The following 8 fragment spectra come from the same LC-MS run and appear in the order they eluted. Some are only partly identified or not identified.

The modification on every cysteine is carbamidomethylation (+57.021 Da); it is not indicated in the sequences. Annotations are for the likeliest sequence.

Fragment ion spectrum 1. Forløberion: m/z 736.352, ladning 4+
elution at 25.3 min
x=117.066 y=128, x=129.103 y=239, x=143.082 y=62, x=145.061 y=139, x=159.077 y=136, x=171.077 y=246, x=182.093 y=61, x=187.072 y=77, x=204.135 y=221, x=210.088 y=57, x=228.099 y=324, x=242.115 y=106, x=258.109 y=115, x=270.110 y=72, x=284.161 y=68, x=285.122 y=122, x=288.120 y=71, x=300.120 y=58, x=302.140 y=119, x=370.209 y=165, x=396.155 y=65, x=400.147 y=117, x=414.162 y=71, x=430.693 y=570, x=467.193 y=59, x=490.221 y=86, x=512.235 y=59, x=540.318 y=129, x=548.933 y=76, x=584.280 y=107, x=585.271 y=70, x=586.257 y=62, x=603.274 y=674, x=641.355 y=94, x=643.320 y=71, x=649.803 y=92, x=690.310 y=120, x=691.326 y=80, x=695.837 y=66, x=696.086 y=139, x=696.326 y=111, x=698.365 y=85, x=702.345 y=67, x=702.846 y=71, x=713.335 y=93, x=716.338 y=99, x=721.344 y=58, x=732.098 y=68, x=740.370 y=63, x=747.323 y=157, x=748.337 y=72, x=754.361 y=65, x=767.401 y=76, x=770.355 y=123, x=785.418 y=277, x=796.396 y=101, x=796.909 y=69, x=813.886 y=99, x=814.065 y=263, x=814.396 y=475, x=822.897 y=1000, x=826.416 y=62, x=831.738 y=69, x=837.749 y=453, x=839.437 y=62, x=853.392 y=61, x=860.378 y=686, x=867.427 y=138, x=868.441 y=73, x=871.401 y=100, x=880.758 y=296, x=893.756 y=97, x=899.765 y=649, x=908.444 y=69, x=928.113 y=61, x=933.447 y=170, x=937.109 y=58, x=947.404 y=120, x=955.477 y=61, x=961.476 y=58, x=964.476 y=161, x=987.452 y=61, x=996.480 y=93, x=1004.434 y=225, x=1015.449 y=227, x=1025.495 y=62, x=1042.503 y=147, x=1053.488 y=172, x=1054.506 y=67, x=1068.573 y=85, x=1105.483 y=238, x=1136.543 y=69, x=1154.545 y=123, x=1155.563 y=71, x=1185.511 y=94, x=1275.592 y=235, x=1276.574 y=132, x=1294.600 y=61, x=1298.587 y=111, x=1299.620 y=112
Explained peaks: y2 = 204.135, y5 = 490.221, y6 = 603.274, y6^2+ = 302.140, y7 = 690.310, y8 = 747.323, y9 = 860.378, y9^2+ = 430.693, y10 = 947.404, y11 = 1004.434, y12 = 1105.483, y14 = 1275.592, y15^2+ = 702.345, y18^2+ = 822.897, y18^3+ = 548.933, y21^2+ = 964.476, y21^3+ = 643.320, y26^3+ = 814.065, y27^3+ = 837.749, y28^3+ = 880.758, y29^3+ = 899.765, y30^3+ = 933.447, b2 = 145.061, b8 = 716.338, b11 = 1015.449, b13 = 1185.511, b14 = 1298.587, b14^2+ = 649.803, b17^2+ = 770.355, y1-18 = 129.103, y6-18 = 585.271, y6-17 = 586.257, y18-18^2+ = 813.886, y18-17^2+ = 814.396, y21-18^2+ = 955.477, b3-18 = 228.099, b4-18 = 285.122, b5-18 = 414.162, b21-17^2+ = 961.476, a2 = 117.066, a11 = 987.452, parent-17^4+ = 732.098, internal P(+15.99)G-28 = 143.082, internal TG = 159.077, internal P(+15.99)G = 171.077, internal GE = 187.072, internal P(+15.99)GA = 242.115, internal GEA = 258.109, internal TGE-18 = 270.110, internal P(+15.99)GL = 284.161, internal TGE = 288.120, internal P(+15.99)GE = 300.120, internal P(+15.99)GAK = 370.209, internal P(+15.99)GND = 400.147, internal P(+15.99)GAKGL = 540.318, y15^2+ iso1 = 702.846
Leading candidate: GSTGEAGRP(+15.99)GEP(+15.99)GLP(+15.99)GAKGLTGSP(+15.99)GSP(+15.99)GNDGK 70%

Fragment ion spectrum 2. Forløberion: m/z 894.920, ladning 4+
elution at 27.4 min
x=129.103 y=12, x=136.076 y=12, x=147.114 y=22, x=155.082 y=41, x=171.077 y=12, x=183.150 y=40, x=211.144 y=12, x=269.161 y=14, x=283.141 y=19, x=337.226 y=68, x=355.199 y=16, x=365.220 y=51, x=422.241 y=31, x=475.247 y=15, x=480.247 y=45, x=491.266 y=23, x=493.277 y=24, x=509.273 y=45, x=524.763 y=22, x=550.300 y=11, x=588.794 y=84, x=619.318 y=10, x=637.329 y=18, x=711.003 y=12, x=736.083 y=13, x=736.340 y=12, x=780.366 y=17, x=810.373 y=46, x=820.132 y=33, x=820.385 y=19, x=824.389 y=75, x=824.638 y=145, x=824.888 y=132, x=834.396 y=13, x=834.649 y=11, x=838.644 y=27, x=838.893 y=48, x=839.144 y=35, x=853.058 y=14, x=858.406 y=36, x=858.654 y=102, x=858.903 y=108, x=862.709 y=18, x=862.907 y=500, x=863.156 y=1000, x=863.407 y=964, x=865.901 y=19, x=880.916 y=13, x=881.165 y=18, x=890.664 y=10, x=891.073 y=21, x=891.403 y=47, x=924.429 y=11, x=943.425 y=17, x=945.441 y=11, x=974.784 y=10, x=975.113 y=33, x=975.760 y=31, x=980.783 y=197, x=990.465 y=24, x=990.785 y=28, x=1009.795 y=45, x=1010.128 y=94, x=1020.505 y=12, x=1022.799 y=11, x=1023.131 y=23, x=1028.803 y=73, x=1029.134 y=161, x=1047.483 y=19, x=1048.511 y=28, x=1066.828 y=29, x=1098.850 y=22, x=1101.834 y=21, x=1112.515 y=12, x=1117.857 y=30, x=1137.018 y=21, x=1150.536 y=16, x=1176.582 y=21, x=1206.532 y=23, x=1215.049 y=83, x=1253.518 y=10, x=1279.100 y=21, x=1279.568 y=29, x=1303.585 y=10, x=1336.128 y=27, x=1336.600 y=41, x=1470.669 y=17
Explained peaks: y1 = 147.114, y4 = 480.247, y10 = 1048.511, y10^2+ = 524.763, y12 = 1176.582, y12^2+ = 588.794, y16^2+ = 780.366, y18^2+ = 865.901, y25^2+ = 1215.049, y25^3+ = 810.373, y27^3+ = 853.058, y28^3+ = 891.073, y31^2+ = 1470.669, y31^3+ = 980.783, y32^3+ = 1009.795, y33^3+ = 1028.803, y35^3+ = 1098.850, y36^3+ = 1117.857, y36^4+ = 838.644, y37^4+ = 862.907, b4 = 283.141, b6 = 493.277, b7 = 550.300, b8 = 637.329, b12 = 1020.505, b33^3+ = 990.465, y1-18 = 129.103, y25-17^2+ = 1206.532, b8-18 = 619.318, parent-17^4+ = 890.664, immonium Y = 136.076, y36^4+ iso1 = 838.893, y36^4+ iso2 = 839.144, y37^4+ iso1 = 863.156, y37^4+ iso2 = 863.407, y28^3+ iso1 = 891.403, y32^3+ iso1 = 1010.128, y33^3+ iso1 = 1029.134
Leading candidate: GAPGPIGSP(+15.99)GVNGAP(+15.99)GEAGRDGNPGNDGAP(+15.99)GRNGAP(+15.99)GYK 35%

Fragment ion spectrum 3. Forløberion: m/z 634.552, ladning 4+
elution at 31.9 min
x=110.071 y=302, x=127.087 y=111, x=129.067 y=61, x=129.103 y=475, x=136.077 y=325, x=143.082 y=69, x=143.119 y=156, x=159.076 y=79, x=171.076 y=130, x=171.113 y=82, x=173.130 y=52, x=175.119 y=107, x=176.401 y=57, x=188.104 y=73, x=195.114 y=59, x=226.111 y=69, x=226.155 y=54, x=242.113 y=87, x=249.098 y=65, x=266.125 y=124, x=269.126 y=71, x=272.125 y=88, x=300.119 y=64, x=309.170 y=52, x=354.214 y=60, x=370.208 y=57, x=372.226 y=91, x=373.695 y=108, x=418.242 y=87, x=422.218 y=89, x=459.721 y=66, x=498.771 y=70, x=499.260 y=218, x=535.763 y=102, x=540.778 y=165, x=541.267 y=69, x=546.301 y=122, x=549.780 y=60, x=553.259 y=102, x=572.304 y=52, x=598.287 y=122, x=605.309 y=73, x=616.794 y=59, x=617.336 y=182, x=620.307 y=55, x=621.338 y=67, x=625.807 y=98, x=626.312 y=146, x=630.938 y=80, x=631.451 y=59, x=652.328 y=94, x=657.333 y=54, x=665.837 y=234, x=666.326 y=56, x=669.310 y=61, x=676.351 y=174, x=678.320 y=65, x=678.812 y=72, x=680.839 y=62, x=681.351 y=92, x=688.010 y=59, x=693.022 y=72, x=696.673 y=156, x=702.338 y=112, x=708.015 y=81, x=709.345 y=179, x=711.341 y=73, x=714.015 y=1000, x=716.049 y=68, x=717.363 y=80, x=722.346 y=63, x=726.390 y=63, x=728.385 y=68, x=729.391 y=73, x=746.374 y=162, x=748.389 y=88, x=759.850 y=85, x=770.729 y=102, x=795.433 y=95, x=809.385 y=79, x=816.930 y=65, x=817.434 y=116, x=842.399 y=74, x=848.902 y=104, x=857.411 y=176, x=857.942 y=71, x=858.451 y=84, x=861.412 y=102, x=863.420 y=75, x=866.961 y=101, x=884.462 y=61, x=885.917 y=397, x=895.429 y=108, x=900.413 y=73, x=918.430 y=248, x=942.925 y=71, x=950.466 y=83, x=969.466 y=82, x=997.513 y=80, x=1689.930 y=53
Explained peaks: y1 = 175.119, y3 = 418.242, y4 = 546.301, y5 = 617.336, y5^2+ = 309.170, y6 = 746.374, y6^2+ = 373.695, y7 = 861.412, y8 = 918.430, y8^2+ = 459.721, b2 = 266.125, b4 = 422.218, b5 = 553.259, b6 = 652.328, b7 = 709.345, b13^2+ = 678.320, b14^2+ = 759.850, b15^2+ = 809.385, y8-18 = 900.413, b2-17 = 249.098, b13-18^2+ = 669.310, a7 = 681.351, internal VGD = 272.125, immonium H = 110.071, immonium Y = 136.077
Leading candidate: HQGVMVGMGQKDSYVGDEAQS(+27.99)KR 90%
Mods: formylation on S21 | Elemental formula: C104H167N33O37S2

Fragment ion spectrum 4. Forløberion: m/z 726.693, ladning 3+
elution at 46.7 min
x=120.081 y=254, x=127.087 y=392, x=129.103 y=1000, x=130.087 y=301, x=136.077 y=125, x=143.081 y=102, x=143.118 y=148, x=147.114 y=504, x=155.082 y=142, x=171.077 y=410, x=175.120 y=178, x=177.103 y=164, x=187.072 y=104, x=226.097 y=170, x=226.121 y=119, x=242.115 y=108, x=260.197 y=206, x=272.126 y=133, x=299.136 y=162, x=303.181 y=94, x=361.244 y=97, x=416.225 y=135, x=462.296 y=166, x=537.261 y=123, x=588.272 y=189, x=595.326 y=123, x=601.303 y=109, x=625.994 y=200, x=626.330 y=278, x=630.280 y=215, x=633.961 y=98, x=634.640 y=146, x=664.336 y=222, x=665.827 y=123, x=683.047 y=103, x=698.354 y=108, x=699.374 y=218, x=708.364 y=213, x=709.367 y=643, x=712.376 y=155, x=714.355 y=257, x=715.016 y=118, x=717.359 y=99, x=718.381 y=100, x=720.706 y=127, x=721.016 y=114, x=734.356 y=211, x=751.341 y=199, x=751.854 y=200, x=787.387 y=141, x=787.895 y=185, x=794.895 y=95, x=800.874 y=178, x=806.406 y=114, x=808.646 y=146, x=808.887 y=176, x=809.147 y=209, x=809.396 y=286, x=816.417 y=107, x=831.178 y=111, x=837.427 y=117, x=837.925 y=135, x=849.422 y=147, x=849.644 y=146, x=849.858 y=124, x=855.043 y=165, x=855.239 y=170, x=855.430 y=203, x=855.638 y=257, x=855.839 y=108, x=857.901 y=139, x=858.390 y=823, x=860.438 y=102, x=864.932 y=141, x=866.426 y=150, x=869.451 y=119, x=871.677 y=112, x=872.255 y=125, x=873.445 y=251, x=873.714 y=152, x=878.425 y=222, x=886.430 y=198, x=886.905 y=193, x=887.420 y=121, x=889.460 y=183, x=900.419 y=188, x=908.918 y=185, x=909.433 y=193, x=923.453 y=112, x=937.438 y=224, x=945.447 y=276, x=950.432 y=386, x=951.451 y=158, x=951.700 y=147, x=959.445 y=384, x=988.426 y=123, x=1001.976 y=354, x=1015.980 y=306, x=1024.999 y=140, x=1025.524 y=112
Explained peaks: y1 = 147.114, y2 = 260.197, y3 = 361.244, y4 = 462.296, y10^2+ = 595.326, y16^3+ = 625.994, y17^3+ = 664.336, b2 = 187.072, b9 = 988.426, b11^2+ = 630.280, b13^2+ = 751.341, b14^2+ = 800.874, b15^2+ = 858.390, b16^2+ = 908.918, b17^2+ = 959.445, b18^2+ = 1015.980, y1-18 = 129.103, y1-17 = 130.087, y13-17^2+ = 787.895, y14-17^2+ = 837.427, b17-18^2+ = 950.432, y16^3+ iso1 = 626.330, y14-17^2+ iso1 = 837.925
Leading candidate: ADDANVMRDRDLEVDTTLK at M+1 98%
Mods: none | Elemental formula: C88H149N27O35S

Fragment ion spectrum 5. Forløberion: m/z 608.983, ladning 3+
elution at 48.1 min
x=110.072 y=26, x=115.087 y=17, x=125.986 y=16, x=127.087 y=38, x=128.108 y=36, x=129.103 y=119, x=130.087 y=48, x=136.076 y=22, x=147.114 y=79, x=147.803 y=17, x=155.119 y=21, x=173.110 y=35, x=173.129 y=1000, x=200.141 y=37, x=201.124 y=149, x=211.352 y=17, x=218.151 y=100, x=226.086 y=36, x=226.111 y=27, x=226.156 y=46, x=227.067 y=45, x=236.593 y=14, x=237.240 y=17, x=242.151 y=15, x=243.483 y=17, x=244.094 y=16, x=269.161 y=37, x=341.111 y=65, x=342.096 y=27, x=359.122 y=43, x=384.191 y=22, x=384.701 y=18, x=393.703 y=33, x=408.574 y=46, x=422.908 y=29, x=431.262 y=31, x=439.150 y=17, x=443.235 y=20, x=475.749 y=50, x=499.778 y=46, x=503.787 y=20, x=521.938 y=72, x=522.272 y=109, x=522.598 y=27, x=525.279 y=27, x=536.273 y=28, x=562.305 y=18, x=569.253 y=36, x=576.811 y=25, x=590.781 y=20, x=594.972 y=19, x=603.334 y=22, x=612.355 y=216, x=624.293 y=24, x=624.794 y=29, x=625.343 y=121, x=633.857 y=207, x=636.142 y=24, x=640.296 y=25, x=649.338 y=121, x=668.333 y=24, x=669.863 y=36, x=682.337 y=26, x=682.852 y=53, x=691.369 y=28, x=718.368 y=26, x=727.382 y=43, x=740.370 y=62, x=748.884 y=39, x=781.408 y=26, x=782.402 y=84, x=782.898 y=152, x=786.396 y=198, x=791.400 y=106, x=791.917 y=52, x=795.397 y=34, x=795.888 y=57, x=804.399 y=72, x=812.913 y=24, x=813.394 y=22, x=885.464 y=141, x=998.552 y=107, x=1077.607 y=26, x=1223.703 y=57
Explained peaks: y1 = 147.114, y2 = 218.151, y4 = 431.262, y5 = 562.305, y6 = 649.338, y7 = 786.396, y7^2+ = 393.703, y8 = 885.464, y8^2+ = 443.235, y9 = 998.552, y9^2+ = 499.778, y11^2+ = 633.857, y12^2+ = 691.369, y13^2+ = 748.884, y14^2+ = 812.913, b2 = 201.124, b14^2+ = 804.399, y1-18 = 129.103, y1-17 = 130.087, y2-18 = 200.141, y7-18^2+ = 384.701, y10-17^2+ = 576.811, y11-17^2+ = 625.343, y12-17^2+ = 682.852, y13-17^2+ = 740.370, b14-18^2+ = 795.397, b14-17^2+ = 795.888, a2 = 173.129, internal LQ = 242.151, internal QD = 244.094, internal PK(+43.01) = 269.161, internal QDD = 359.122, internal DPK(+43.01) = 384.191, immonium H = 110.072
Leading candidate: SLQDDPK(+43.01)LVHSMNVAK 40%; SIQDDPK(+43.01)LVHSMNVAK 40%

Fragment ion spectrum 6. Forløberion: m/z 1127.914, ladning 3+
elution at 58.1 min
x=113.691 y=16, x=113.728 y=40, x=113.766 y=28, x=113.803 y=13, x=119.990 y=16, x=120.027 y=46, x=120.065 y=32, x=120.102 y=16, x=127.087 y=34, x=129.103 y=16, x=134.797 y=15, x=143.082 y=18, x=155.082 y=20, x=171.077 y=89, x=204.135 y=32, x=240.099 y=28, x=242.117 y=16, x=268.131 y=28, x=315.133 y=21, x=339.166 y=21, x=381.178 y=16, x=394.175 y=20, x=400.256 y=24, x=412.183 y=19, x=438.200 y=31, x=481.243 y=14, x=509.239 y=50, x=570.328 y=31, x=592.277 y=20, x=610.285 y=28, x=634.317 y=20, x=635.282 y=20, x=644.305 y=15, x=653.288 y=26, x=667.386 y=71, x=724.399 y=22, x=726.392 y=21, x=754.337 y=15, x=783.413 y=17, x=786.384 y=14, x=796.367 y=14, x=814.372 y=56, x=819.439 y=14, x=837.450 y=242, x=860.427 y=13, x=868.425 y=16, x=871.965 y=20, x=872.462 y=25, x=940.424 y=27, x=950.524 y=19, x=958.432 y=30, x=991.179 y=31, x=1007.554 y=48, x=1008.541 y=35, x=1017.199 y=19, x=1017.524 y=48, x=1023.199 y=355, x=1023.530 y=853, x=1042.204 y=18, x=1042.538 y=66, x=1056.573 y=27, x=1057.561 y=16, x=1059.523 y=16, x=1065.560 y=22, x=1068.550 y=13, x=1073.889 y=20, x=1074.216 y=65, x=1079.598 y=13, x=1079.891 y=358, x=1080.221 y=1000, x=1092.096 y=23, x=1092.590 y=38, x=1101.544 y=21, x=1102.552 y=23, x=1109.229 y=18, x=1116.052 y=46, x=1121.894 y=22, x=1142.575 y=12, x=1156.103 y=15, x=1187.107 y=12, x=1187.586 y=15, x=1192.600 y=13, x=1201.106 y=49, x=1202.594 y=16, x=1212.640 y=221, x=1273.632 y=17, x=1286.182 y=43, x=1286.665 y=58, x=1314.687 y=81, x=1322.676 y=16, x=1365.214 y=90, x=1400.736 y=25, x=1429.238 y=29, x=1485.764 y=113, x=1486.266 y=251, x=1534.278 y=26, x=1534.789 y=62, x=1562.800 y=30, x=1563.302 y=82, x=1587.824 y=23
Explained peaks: y2 = 204.135, y4 = 400.256, y6 = 570.328, y7 = 667.386, y8 = 724.399, y9 = 837.450, y10 = 950.524, y11 = 1007.554, y19^2+ = 871.965, y23^2+ = 1056.573, y24^2+ = 1092.096, y26^2+ = 1156.103, y27^2+ = 1212.640, y28^2+ = 1286.182, y29^2+ = 1314.687, y30^2+ = 1365.214, y31^2+ = 1400.736, y32^2+ = 1429.238, y33^2+ = 1485.764, y34^2+ = 1534.278, y35^2+ = 1562.800, y35^3+ = 1042.204, y36^3+ = 1079.891, b4 = 315.133, b5 = 412.183, b8 = 653.288, b9 = 754.337, b11 = 958.432, y1-18 = 129.103, b3-18 = 240.099, b5-18 = 394.175, b8-18 = 635.282, b11-18 = 940.424, parent-18^3+ = 1121.894, internal P(+15.99)GA = 242.117, internal P(+15.99)GP = 268.131, internal PP(+15.99)GA = 339.166, internal P(+15.99)GPP(+15.99) = 381.178, internal P(+15.99)GPP(+15.99)G = 438.200, internal P(+15.99)GPP(+15.99)GA = 509.239, y19^2+ iso1 = 872.462, y36^3+ iso1 = 1080.221, y24^2+ iso1 = 1092.590, y33^2+ iso1 = 1486.266, y34^2+ iso1 = 1534.789, y35^2+ iso1 = 1563.302
Leading candidate: GSP(+15.99)GPP(+15.99)GATGFP(+15.99)GAAGRVGPP(+15.99)GPSGNIGLP(+15.99)GPP(+15.99)GPVGK 35%

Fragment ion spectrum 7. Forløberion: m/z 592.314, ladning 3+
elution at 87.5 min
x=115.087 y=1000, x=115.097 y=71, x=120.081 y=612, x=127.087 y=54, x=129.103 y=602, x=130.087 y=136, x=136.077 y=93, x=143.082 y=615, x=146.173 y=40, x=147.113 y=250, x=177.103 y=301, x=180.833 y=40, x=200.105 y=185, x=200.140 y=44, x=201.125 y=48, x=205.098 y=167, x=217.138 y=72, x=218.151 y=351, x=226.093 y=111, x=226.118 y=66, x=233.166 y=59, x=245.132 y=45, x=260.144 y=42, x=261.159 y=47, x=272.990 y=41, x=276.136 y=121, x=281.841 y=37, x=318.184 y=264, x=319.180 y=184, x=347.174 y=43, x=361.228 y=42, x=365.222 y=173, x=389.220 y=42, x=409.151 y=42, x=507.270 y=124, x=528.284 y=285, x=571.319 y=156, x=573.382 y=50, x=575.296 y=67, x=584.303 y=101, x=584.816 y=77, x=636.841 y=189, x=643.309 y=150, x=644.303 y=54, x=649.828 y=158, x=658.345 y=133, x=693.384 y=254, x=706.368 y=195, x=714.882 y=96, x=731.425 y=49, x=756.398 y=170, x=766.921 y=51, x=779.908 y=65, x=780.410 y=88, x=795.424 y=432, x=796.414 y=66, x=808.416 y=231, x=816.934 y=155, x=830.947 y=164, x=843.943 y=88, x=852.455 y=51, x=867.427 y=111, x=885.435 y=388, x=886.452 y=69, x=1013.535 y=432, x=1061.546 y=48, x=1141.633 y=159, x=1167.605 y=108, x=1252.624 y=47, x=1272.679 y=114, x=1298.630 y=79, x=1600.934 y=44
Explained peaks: -
Leading candidate: unknown

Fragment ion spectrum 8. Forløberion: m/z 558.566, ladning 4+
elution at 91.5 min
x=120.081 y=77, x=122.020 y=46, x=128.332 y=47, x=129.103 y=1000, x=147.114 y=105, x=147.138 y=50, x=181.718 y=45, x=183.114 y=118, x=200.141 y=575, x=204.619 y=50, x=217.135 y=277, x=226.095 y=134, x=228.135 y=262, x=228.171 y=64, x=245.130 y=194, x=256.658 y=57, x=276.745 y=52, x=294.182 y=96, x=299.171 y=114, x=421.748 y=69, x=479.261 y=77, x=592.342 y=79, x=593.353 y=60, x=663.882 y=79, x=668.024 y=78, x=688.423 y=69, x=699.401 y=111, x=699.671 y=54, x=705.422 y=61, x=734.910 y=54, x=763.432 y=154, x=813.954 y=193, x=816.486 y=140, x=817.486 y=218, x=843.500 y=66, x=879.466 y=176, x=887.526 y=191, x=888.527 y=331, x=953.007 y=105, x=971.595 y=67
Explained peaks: y1 = 147.114, y2 = 294.182, y3^2+ = 204.619, y4 = 479.261, y5 = 592.342, y6 = 705.422, y7^2+ = 421.748, y11^2+ = 663.882, y12^2+ = 699.401, y13^2+ = 734.910, y14^2+ = 763.432, y15^2+ = 813.954, y16^2+ = 879.466, y17^2+ = 953.007, y18^3+ = 668.024, b2 = 228.171, y1-18 = 129.103, b4-17^2+ = 228.135, internal LAN = 299.171, immonium F = 120.081
Leading candidate: VKPFMTGAAEQVKHILANFK at M+2 99%
Mods: none | Elemental formula: C103H165N27O26S

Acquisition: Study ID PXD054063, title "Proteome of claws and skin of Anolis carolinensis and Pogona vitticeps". The study covers Anolis carolinensis and Pogona vitticeps. The study tests whether genes linked to claws (hair keratin homologs and epidermal differentiation complex genes EDYM1 and EDCCs) are expressed as proteins in lizard claws. Claws or claw-bearing toes and skin of the green anole and bearded dragon were compared by shotgun proteomics. Tissue lysed in urea/thiourea/CHAPSO/DTT at 70 °C, homogenized, reduced, alkylated, SP3 bead cleanup, trypsin/LysC digestion, SPE; nano-LC Ultimate 3000 with Orbitrap Exploris 480 and FAIMS. Sample details: material: back skin. The proteins underwent trypsin digestion. Precursors were fragmented using HCD; instrument: Orbitrap Exploris 480.